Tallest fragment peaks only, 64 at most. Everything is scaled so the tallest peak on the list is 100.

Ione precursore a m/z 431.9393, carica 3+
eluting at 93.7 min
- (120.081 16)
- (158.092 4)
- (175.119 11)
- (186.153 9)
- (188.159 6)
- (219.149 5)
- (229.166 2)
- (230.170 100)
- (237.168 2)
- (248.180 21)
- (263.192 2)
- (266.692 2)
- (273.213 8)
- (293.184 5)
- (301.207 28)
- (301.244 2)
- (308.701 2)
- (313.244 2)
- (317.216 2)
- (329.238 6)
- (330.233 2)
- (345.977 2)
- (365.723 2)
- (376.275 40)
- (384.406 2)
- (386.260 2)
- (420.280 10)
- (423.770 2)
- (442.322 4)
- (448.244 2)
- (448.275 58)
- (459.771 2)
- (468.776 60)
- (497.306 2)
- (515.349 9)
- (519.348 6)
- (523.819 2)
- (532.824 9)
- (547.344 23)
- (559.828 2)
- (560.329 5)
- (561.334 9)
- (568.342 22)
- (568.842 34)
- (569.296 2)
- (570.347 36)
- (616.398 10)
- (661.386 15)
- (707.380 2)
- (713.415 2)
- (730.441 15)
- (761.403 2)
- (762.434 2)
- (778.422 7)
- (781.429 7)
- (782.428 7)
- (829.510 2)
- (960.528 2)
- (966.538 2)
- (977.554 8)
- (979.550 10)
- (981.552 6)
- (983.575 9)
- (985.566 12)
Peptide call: (+229.16)-AFVNTRK(+229.16)
Probability: 98%
Chemical formula: C53[13C]8H102N14[15N]2O14 | Theoretical neutral mass: 1292.7971 Da | Precursor mass error: -0.8 ppm | Bond coverage: 6 of 6 | Protein's organism: Homo sapiens | Neutral mass: 1292.796 Da
Ion assignments: Imm-F at 120.081 | whole tag at 230.170 | y(2)^2 at 266.692 | a(1) at 273.213 | b(1) at 301.207 | y(3)-17^2 at 308.701 | y(3)^2 at 317.216 | y(4)-17^2 at 365.723 | y(1) at 376.275 | a(2) at 420.280 | y(5)^2 at 423.770 | b(2) at 448.275 | b(6)^2 at 459.771 | y(6)^2 at 497.306 | y(2)-17 at 515.349 | a(3) at 519.348 | b(3) at 547.344 | y(3)-17 at 616.398 | b(4) at 661.386 | y(4)-17 at 730.441 | b(5) at 762.434 | y(5)-17 at 829.510

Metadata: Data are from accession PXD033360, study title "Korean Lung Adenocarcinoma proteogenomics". Sample: Homo sapiens. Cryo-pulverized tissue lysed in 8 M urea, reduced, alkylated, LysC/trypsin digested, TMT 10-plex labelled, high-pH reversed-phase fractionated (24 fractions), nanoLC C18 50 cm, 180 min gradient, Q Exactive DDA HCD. The sample: material: lung tissue; clinical group: never-smoker lung adenocarcinoma without EGFR or ALK alteration; extract: tryptic peptides, high-pH reversed-phase fraction, global proteome; fraction: 24. Digestion was done with trypsin. Tandem mass spectra were obtained on Q Exactive by means of HCD fragmentation.